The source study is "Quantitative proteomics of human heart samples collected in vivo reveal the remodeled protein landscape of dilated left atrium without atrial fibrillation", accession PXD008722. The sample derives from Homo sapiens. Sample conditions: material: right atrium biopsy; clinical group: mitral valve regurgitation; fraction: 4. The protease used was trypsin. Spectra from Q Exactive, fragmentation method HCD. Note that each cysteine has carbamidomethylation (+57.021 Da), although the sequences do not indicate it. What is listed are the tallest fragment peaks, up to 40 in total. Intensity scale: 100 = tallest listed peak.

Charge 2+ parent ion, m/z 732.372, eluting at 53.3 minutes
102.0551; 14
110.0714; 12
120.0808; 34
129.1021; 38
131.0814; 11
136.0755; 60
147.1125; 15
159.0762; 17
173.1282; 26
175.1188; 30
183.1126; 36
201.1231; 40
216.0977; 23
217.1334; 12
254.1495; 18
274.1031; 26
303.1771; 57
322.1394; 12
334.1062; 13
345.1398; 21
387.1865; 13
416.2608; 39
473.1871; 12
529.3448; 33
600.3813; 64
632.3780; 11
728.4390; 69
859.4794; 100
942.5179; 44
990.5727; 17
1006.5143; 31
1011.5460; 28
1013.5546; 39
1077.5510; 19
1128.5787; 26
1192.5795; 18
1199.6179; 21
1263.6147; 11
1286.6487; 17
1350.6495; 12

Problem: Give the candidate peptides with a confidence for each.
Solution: ISADAM[+15.9949]MQALLGAR (confidence 0.99)

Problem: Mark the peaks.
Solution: 131.0814 = internal SA-CO | 159.0762 = internal SA | 173.1282 = a2 | 175.1188 = y1 | 183.1126 = b2-H2O | 201.1231 = b2 | 254.1495 = b3-H2O | 274.1031 = internal SAD | 303.1771 = y3 | 334.1062 = internal DAM[+15.9949] | 345.1398 = internal SADA | 387.1865 = b4 | 416.2608 = y4 | 529.3448 = y5 | 600.3813 = y6 | 728.4390 = y7 | 859.4794 = y8 | 942.5179 = y9-CH4SO | 1006.5143 = y9 | 1013.5546 = y10-CH4SO | 1077.5510 = y10 | 1128.5787 = y11-CH4SO | 1192.5795 = y11 | 1199.6179 = y12-CH4SO | 1263.6147 = y12 | 1286.6487 = y13-CH4SO | 1350.6495 = y13

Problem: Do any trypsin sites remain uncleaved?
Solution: There are none.

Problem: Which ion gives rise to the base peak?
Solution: Assignment for m/z 859.4794: y8, i.e. the last 8 residues (MQALLGAR), charge 1+.